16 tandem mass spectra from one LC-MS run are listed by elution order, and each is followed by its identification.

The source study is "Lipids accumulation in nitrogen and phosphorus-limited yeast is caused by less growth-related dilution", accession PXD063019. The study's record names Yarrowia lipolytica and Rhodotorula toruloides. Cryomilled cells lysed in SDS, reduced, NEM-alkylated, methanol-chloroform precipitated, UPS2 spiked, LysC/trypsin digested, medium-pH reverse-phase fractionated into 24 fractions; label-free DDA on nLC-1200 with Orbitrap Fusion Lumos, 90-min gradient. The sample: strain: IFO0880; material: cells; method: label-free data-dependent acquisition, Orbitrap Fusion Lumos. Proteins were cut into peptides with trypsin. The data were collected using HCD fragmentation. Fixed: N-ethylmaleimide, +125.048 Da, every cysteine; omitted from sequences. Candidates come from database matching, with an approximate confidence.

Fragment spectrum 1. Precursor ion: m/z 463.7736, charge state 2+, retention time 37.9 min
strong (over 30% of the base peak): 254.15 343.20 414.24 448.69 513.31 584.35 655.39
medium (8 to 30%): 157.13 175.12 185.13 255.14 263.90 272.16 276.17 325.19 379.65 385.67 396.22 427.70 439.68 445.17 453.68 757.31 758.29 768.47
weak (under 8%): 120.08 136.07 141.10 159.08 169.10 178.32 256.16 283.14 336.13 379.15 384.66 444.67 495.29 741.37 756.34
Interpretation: ASLAAVAAPR
Chance of being right: 99%
Modified residues: none; Source protein: Proteophosphoglycan ppg4 (FGENESH: predicted gene_13.142, A0A0K3CT94); Taxon: Rhodotorula toruloides; Neutral mass: 925.533 Da; Residues whose order the peaks leave open: A1-S2, A5-V6
Peak assignments:
| m/z | ion |
|---|---|
| 159.08 | b2 |
| 175.12 | y1 |
| 254.15 | b3-H2O |
| 255.14 | y2-NH3 |
| 272.16 | b3 |
| 325.19 | b4-H2O |
| 343.20 | b4 |
| 396.22 | b5-H2O |
| 414.24 | y4 |
| 495.29 | b6-H2O |
| 513.31 | b6 |
| 584.35 | b7 |
| 655.39 | b8 |
| 768.47 | y8 |

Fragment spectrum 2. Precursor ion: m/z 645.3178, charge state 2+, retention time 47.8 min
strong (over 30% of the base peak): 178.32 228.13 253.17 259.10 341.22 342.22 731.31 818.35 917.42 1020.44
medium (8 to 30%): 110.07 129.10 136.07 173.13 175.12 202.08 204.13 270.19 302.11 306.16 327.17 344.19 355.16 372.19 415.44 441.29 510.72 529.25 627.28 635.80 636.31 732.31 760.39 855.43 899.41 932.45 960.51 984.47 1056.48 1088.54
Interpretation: LRPPFEDEMR
Chance of being right: 90%
Modified residues: none; Neutral mass: 1288.621 Da; Residues whose order the peaks leave open: L1-R2, P3-D7
Peak assignments:
| m/z | ion |
|---|---|
| 175.12 | y1 |
| 253.17 | b2-NH3 |
| 270.19 | b2 |
| 306.16 | y2 |
| 510.72 | y8++ |
| 636.31 | precursor-H2O++ |
| 855.43 | b7 |
| 984.47 | b8 |
| 1020.44 | y8 |

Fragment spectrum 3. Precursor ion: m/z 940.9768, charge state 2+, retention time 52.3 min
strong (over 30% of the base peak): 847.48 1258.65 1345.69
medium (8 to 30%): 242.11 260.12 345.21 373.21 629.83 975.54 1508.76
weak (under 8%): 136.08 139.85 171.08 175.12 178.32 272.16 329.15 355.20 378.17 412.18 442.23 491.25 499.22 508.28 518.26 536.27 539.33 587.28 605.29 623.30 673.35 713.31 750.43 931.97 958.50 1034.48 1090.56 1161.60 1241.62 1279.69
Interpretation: TSALYSPADQPPNGPPIR
Chance of being right: 99%
Modified residues: none; Neutral mass: 1879.939 Da; Residues whose order the peaks leave open: T1-A3, P12-N13, G14-I17
Peak assignments:
| m/z | ion |
|---|---|
| 136.08 | imm Y |
| 171.08 | b2-H2O |
| 175.12 | y1 |
| 242.11 | b3-H2O |
| 260.12 | b3 |
| 272.16 | internal SAL |
| 345.21 | a4 |
| 355.20 | b4-H2O |
| 373.21 | b4 |
| 412.18 | internal PADQ |
| 518.26 | b5-H2O |
| 536.27 | b5 |
| 539.33 | y5 |
| 629.83 | y12++ |
| 673.35 | y13++ |
| 750.43 | y7 |
| 847.48 | y8 |
| 931.97 | precursor-H2O++ |
| 958.50 | y9-NH3 |
| 975.54 | y9 |
| 1034.48 | b10 |
| 1090.56 | y10 |
| 1161.60 | y11 |
| 1241.62 | y12-NH3 |
| 1258.65 | y12 |
| 1345.69 | y13 |
| 1508.76 | y14 |

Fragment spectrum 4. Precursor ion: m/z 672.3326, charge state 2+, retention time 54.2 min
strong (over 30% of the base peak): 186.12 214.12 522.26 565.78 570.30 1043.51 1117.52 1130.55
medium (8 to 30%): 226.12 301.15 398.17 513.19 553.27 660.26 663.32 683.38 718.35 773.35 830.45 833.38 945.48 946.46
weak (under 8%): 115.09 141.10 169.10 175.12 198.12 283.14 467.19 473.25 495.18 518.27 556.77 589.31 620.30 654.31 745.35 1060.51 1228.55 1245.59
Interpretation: NVSPLDEAGAGWK
Chance of being right: 99%
Modified residues: none; Neutral mass: 1342.651 Da; Residues whose order the peaks leave open: N1-V2, G9-K13
Peak assignments:
| m/z | ion |
|---|---|
| 186.12 | a2 |
| 214.12 | b2 |
| 283.14 | b3-H2O |
| 301.15 | b3 |
| 518.27 | y5 |
| 522.26 | y10++ |
| 556.77 | y11-H2O++ |
| 565.78 | y11++ |
| 589.31 | y6 |
| 718.35 | y7 |
| 833.38 | y8 |
| 946.46 | y9 |
| 1043.51 | y10 |
| 1130.55 | y11 |

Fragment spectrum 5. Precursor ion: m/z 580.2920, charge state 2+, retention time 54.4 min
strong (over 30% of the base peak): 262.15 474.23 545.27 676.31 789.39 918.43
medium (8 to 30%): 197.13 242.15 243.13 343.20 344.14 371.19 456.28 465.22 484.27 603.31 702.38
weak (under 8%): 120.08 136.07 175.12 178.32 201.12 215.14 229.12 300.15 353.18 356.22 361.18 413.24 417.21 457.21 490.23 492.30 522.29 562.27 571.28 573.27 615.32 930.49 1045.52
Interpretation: AGLELMAPDSR
Chance of being right: 99%
Modified residues: none; Source protein: BY PROTMAP: gi|472581076|gb|EMS18831.1| glutathione transferase omega-1 [Rhodosporidium toruloides NP11] gi|647403154|emb|CDR49312.1| RHTO0S25e01024g1_1 [Rhodosporidium toruloides] (FGENESH: predicted gene_9.389, A0A0K3CKG3); Taxon: Rhodotorula toruloides; Neutral mass: 1158.569 Da; Residues whose order the peaks leave open: A1-L3, P8-D9
Peak assignments:
| m/z | ion |
|---|---|
| 175.12 | y1 |
| 215.14 | internal LE-CO |
| 242.15 | b3 |
| 243.13 | internal LE |
| 262.15 | y2 |
| 300.15 | internal GLE |
| 343.20 | a4 |
| 353.18 | b4-H2O |
| 356.22 | internal LEL |
| 371.19 | b4 |
| 413.24 | internal GLEL |
| 456.28 | a5 |
| 474.23 | y4 |
| 484.27 | b5 |
| 545.27 | y5 |
| 615.32 | b6 |
| 676.31 | y6 |
| 789.39 | y7 |
| 918.43 | y8 |
Probably mixed in: LDDLVIEADR (2+), giving b2 229.12, b3 344.14, y3 361.18, y4 490.23, y5 603.31, y6 702.38, y8 930.49

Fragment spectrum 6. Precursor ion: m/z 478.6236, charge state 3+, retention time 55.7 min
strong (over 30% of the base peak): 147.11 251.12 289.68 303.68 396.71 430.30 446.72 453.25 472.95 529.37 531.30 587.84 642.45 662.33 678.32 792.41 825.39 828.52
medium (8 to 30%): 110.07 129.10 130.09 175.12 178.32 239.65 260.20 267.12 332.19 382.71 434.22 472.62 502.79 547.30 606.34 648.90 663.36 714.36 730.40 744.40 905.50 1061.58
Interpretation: HRALQGELVGLLK
Chance of being right: 99%
Modified residues: none; Neutral mass: 1432.849 Da; Residues whose order the peaks leave open: R2-L4
Peak assignments:
| m/z | ion |
|---|---|
| 110.07 | imm H |
| 129.10 | y1-H2O |
| 130.09 | y1-NH3 |
| 147.11 | y1 |
| 239.65 | b4++ |
| 260.20 | y2 |
| 303.68 | b5++ |
| 332.19 | b6++ |
| 396.71 | b7++ |
| 430.30 | y4 |
| 453.25 | b8++ |
| 472.62 | precursor-H2O+++ |
| 472.95 | precursor-NH3+++ |
| 502.79 | b9++ |
| 529.37 | y5 |
| 531.30 | b10++ |
| 587.84 | b11++ |
| 606.34 | b5 |
| 642.45 | y6 |
| 648.90 | y12++ |
| 663.36 | b6 |
| 792.41 | b7 |
| 828.52 | y8 |
| 905.50 | b8 |
| 1061.58 | b10 |

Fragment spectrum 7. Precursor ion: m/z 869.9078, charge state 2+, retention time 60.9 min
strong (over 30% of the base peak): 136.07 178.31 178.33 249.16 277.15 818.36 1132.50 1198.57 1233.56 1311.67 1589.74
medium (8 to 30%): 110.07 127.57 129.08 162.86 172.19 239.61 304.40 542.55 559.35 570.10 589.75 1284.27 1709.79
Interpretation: YLTQTWQGGTICDK
Chance of being right: 90%
Modified residues: only the fixed ones; Neutral mass: 1737.801 Da; Residues whose order the peaks leave open: Y1-L2, T3-Q4, W6-Q7, G8-K14
Peak assignments:
| m/z | ion |
|---|---|
| 136.07 | imm Y |
| 249.16 | a2 |
| 277.15 | b2 |
| 818.36 | y7 |
| 1132.50 | y9 |
| 1233.56 | y10 |

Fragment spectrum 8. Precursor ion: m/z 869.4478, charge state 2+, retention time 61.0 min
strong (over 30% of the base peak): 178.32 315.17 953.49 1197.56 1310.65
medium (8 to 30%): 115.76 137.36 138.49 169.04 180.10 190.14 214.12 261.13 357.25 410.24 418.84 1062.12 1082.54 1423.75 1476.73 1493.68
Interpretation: VNTLIDEGTYADVTVK
Chance of being right: 90%
Modified residues: none; Neutral mass: 1736.881 Da; Residues whose order the peaks leave open: V1-N2, G8-K16
Peak assignments:
| m/z | ion |
|---|---|
| 214.12 | b2 |
| 315.17 | b3 |
| 410.24 | b4-H2O |
| 953.49 | y9 |
| 1082.54 | y10 |
| 1197.56 | y11 |
| 1310.65 | y12 |

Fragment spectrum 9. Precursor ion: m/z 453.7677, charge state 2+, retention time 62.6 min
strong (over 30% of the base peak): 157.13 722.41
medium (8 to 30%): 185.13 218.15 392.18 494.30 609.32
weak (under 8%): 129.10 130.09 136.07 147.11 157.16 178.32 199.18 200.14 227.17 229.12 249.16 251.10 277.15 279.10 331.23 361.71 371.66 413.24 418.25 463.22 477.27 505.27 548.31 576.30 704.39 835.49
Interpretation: AILDYLAK
Chance of being right: 99%
Modified residues: none; Neutral mass: 905.521 Da; Residues whose order the peaks leave open: none
Peak assignments:
| m/z | ion |
|---|---|
| 129.10 | y1-H2O |
| 130.09 | y1-NH3 |
| 136.07 | imm Y |
| 147.11 | y1 |
| 157.13 | a2 |
| 185.13 | b2 |
| 199.18 | internal IL-CO |
| 200.14 | y2-H2O |
| 218.15 | y2 |
| 227.17 | internal IL |
| 229.12 | internal LD |
| 249.16 | internal YL-CO |
| 251.10 | internal DY-CO |
| 277.15 | internal YL |
| 279.10 | internal DY |
| 331.23 | y3 |
| 361.71 | y6++ |
| 392.18 | internal LDY |
| 413.24 | b4 |
| 418.25 | y7++ |
| 463.22 | internal DYLA |
| 477.27 | y4-NH3 |
| 494.30 | y4 |
| 505.27 | internal ILDY |
| 548.31 | a5 |
| 576.30 | b5 |
| 609.32 | y5 |
| 704.39 | y6-H2O |
| 722.41 | y6 |
| 835.49 | y7 |

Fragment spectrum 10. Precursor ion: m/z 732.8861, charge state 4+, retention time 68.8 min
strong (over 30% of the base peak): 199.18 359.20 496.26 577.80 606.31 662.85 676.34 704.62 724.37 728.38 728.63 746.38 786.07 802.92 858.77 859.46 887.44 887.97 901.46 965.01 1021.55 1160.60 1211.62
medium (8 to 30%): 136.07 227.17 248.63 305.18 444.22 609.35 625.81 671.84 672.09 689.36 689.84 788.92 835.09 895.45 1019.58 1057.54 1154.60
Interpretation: LLQAFHRYGYQNLIGPGLYDIHSPR
Chance of being right: 99%
Modified residues: none; Source protein: 5-methyltetrahydropteroyltriglutamate--homocysteine S-methyltransferase (AAT19DRAFT_9825, A0A2T0A131); Taxon: Rhodotorula toruloides; Neutral mass: 2927.515 Da; Residues whose order the peaks leave open: H6-Q11, S23-R25
Peak assignments:
| m/z | ion |
|---|---|
| 136.07 | imm Y |
| 199.18 | a2 |
| 227.17 | b2 |
| 248.63 | y4++ |
| 305.18 | y5++ |
| 359.20 | y3 |
| 444.22 | y7++ |
| 496.26 | y4 |
| 577.80 | y10++ |
| 606.31 | y11++ |
| 609.35 | y5 |
| 662.85 | y12++ |
| 676.34 | y23++++ |
| 689.36 | b11++ |
| 704.62 | y24++++ |
| 724.37 | y6 |
| 728.38 | precursor-H2O++++ |
| 728.63 | precursor-NH3++++ |
| 746.38 | b12++ |
| 786.07 | y20+++ |
| 802.92 | b13++ |
| 835.09 | y21+++ |
| 858.77 | y22+++ |
| 859.46 | b14++ |
| 887.44 | y7 |
| 887.97 | b15++ |
| 901.46 | y23+++ |
| 965.01 | b17++ |
| 1021.55 | b18++ |
| 1057.54 | y9 |
| 1154.60 | y10 |
| 1160.60 | b20++ |
| 1211.62 | y11 |

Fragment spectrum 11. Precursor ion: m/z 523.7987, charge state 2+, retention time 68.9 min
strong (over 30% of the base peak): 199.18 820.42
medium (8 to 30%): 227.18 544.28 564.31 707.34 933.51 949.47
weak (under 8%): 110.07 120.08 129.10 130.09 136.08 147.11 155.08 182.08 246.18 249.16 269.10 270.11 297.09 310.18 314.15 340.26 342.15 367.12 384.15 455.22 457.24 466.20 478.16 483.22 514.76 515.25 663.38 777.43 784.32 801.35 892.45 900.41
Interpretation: LILYSFYK
Chance of being right: 99%
Modified residues: none; Neutral mass: 1045.583 Da; Residues whose order the peaks leave open: none
Peak assignments:
| m/z | ion |
|---|---|
| 120.08 | imm F |
| 129.10 | y1-H2O |
| 130.09 | y1-NH3 |
| 136.08 | imm Y |
| 147.11 | y1 |
| 199.18 | a2 |
| 227.18 | b2 |
| 310.18 | y2 |
| 340.26 | b3 |
| 457.24 | y3 |
| 544.28 | y4 |
| 707.34 | y5 |
| 820.42 | y6 |
| 933.51 | y7 |

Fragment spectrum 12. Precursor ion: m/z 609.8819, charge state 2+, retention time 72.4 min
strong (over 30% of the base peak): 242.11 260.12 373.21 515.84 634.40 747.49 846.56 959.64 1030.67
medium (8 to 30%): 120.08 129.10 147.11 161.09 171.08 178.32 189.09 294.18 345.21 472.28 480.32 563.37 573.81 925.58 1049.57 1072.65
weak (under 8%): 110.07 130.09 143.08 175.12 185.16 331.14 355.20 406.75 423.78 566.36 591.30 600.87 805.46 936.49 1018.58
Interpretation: STALVLARLFK
Chance of being right: 99%
Modified residues: none; Neutral mass: 1217.749 Da; Residues whose order the peaks leave open: none
Peak assignments:
| m/z | ion |
|---|---|
| 120.08 | imm F |
| 129.10 | y1-H2O |
| 130.09 | y1-NH3 |
| 147.11 | y1 |
| 161.09 | a2 |
| 171.08 | b2-H2O |
| 189.09 | b2 |
| 242.11 | b3-H2O |
| 260.12 | b3 |
| 294.18 | y2 |
| 345.21 | a4 |
| 355.20 | b4-H2O |
| 373.21 | b4 |
| 406.75 | b8++ |
| 423.78 | y7++ |
| 472.28 | b5 |
| 480.32 | y8++ |
| 515.84 | y9++ |
| 563.37 | y4 |
| 566.36 | y10++ |
| 600.87 | precursor-H2O++ |
| 634.40 | y5 |
| 747.49 | y6 |
| 846.56 | y7 |
| 925.58 | b9 |
| 959.64 | y8 |
| 1030.67 | y9 |
| 1072.65 | b10 |

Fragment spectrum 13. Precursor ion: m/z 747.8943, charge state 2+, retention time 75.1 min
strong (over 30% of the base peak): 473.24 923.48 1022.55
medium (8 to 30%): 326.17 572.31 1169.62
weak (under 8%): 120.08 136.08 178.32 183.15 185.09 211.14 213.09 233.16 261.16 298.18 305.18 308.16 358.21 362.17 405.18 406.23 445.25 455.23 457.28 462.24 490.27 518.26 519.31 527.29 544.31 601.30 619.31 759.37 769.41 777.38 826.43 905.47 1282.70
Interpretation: DPLFVPGSYLTSAK
Chance of being right: 99%
Modified residues: none; Neutral mass: 1493.774 Da; Residues whose order the peaks leave open: D1-P2, S8-Y9, S12-K14
Peak assignments:
| m/z | ion |
|---|---|
| 120.08 | imm F |
| 136.08 | imm Y |
| 183.15 | internal PL-CO |
| 185.09 | a2 |
| 211.14 | internal PL |
| 213.09 | b2 |
| 233.16 | internal LF-CO |
| 261.16 | internal LF |
| 298.18 | a3 |
| 305.18 | y3 |
| 308.16 | b3-H2O |
| 326.17 | b3 |
| 358.21 | internal PLF |
| 405.18 | internal PGSY |
| 406.23 | y4 |
| 445.25 | a4 |
| 455.23 | b4-H2O |
| 457.28 | internal PLFV |
| 462.24 | y9++ |
| 473.24 | b4 |
| 518.26 | internal PGSYL |
| 519.31 | y5 |
| 544.31 | a5 |
| 572.31 | b5 |
| 619.31 | internal PGSYLT |
| 769.41 | y7 |
| 826.43 | y8 |
| 905.47 | y9-H2O |
| 923.48 | y9 |
| 1022.55 | y10 |
| 1169.62 | y11 |
| 1282.70 | y12 |

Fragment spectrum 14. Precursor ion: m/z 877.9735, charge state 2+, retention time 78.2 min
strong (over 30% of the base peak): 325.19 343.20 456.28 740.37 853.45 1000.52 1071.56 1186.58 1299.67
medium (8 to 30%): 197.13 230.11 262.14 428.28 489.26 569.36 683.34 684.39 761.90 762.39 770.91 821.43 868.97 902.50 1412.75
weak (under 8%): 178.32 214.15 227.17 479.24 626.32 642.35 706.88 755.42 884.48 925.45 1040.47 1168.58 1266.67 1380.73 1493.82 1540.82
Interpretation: LTQLLDAFIGGHNIDK
Chance of being right: 99%
Modified residues: none; Neutral mass: 1753.932 Da; Residues whose order the peaks leave open: D15-K16
Peak assignments:
| m/z | ion |
|---|---|
| 197.13 | b2-H2O |
| 227.17 | internal LL |
| 230.11 | internal TQ |
| 262.14 | y2 |
| 325.19 | b3-H2O |
| 343.20 | b3 |
| 428.28 | a4 |
| 456.28 | b4 |
| 489.26 | y4 |
| 569.36 | b5 |
| 626.32 | y5 |
| 683.34 | y6 |
| 684.39 | b6 |
| 706.88 | y13++ |
| 740.37 | y7 |
| 755.42 | b7 |
| 761.90 | y14-H2O++ |
| 762.39 | y14-NH3++ |
| 770.91 | y14++ |
| 821.43 | y15++ |
| 853.45 | y8 |
| 868.97 | precursor-H2O++ |
| 884.48 | b8-H2O |
| 902.50 | b8 |
| 1000.52 | y9 |
| 1071.56 | y10 |
| 1168.58 | y11-H2O |
| 1186.58 | y11 |
| 1266.67 | b12 |
| 1299.67 | y12 |
| 1380.73 | b13 |
| 1412.75 | y13 |
| 1493.82 | b14 |
| 1540.82 | y14 |

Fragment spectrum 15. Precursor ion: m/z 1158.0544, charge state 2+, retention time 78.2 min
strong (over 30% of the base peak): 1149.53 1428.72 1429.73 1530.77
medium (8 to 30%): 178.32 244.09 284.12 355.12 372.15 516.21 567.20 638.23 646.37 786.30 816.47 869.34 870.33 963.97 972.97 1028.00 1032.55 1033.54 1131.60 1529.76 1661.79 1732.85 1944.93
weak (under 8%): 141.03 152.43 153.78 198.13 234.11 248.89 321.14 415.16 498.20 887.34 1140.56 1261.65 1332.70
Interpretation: QDQPDAMTPAEVSEGLGLDTLK
Chance of being right: 90%
Modified residues: none; Neutral mass: 2314.094 Da; Residues whose order the peaks leave open: Q1-D2, P4-M7, T8-V12, S13-E14, G15-L16, G17-K22
Peak assignments:
| m/z | ion |
|---|---|
| 244.09 | b2 |
| 284.12 | internal PDA |
| 355.12 | b3-NH3 |
| 372.15 | b3 |
| 415.16 | internal PDAM |
| 516.21 | internal PDAMT |
| 567.20 | b5-NH3 |
| 638.23 | b6-NH3 |
| 646.37 | y6 |
| 786.30 | b7 |
| 816.47 | y8 |
| 869.34 | b8-H2O |
| 870.33 | b8-NH3 |
| 963.97 | y19-NH3++ |
| 1028.00 | y20-NH3++ |
| 1032.55 | y10 |
| 1033.54 | y10 M+1 |
| 1149.53 | precursor-NH3++ |

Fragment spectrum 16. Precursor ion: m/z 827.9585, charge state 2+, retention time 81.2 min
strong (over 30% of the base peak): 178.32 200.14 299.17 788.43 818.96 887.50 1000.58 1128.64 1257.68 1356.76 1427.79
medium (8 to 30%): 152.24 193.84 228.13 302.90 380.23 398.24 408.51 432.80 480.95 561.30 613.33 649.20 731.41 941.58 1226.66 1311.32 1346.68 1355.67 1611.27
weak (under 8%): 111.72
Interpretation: QVAVEQLVGGLSEGLR
Chance of being right: 99%
Modified residues: none; Source protein: BY PROTMAP: gi|472583685|gb|EMS21309.1| glutamyl-trna synthetase [Rhodosporidium toruloides NP11] gi|647403271|emb|CDR49413.1| RHTO0S26e01222g1_1 [Rhodosporidium toruloides] (FGENESH: predicted gene_4.176, A0A0K3C9V1); Taxon: Rhodotorula toruloides; Neutral mass: 1653.902 Da; Residues whose order the peaks leave open: Q1-V2, G10-L11, S12-R16
Peak assignments:
| m/z | ion |
|---|---|
| 200.14 | a2 |
| 228.13 | b2 |
| 299.17 | b3 |
| 380.23 | b4-H2O |
| 398.24 | b4 |
| 561.30 | y5 |
| 731.41 | y7 |
| 788.43 | y8 |
| 818.96 | precursor-H2O++ |
| 887.50 | y9 |
| 1000.58 | y10 |
| 1128.64 | y11 |
| 1257.68 | y12 |
| 1356.76 | y13 |
| 1427.79 | y14 |